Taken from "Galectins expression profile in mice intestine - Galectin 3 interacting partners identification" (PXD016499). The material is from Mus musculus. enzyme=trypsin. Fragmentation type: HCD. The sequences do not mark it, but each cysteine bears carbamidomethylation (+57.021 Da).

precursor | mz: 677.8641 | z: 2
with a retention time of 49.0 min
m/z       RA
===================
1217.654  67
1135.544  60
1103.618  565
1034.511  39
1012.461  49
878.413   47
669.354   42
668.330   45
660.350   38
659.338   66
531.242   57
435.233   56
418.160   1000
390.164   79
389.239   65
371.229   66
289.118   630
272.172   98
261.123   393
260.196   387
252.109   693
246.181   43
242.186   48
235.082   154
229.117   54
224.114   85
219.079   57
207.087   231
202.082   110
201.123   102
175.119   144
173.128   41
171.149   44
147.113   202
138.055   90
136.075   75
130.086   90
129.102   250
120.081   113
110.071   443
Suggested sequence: HNPTSNVLFLGR (fairly confident)
Modified residues: none
Chemical formula: C60H95N19O17
Bonds covered: 3 of 11
Residues whose order the peaks leave open: P3-G11
Identified fragments: y_1 at 175.12, y_10 at 1103.62, y_11 at 1217.65, b_2 at 252.11, b_2-NH3 at 235.08, a_2 at 224.11, parent-NH3++ at 669.35, imm(H) at 110.07, imm(F) at 120.08